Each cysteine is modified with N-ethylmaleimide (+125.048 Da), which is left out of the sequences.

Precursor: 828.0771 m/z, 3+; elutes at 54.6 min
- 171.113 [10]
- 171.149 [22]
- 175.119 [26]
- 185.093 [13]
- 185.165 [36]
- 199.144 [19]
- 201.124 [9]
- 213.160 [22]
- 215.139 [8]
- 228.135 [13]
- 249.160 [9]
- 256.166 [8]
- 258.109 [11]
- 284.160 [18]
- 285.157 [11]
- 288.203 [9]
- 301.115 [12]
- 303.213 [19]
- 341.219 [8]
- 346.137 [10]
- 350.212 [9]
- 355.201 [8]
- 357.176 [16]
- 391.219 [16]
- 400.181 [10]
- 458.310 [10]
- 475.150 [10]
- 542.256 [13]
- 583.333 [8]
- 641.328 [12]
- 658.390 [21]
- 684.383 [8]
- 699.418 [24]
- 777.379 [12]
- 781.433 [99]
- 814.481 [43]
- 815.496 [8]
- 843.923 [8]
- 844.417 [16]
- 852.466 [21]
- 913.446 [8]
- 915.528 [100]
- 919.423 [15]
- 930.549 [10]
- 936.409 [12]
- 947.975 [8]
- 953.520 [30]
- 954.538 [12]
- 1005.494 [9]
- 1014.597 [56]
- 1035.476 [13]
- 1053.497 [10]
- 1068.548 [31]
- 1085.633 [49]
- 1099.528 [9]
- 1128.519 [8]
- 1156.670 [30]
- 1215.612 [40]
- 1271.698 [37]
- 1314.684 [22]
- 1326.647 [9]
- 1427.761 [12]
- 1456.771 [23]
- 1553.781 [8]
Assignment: PEYNM(+15.99)FTRIVFDTAPTGHTLR
Estimated confidence: 99%
Calculated mass: 2481.2111 Da
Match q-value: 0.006
Termini: one end was not made by the enzyme
Order not shown by the fragments: P1-R8, G17-T19
Ion assignments:
781.43  y7
1215.61  y11
1068.55  y10
953.52  y9
175.12  y1
1314.68  y12
852.47  y8
391.22  y7++
1427.76  y13
288.20  y2
583.33  y5
684.38  y6

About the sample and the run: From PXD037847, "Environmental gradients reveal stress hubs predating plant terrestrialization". Recorded for this sample: organism: Mesotaenium endlicherianum; medium: Woods Hole medium; time: 23 days growth; setting: 22 °C, 70-80 µmol photons m-2 s-1. For digestion, trypsin was used. MS instrument: Q Exactive HF | fragmentation: HCD.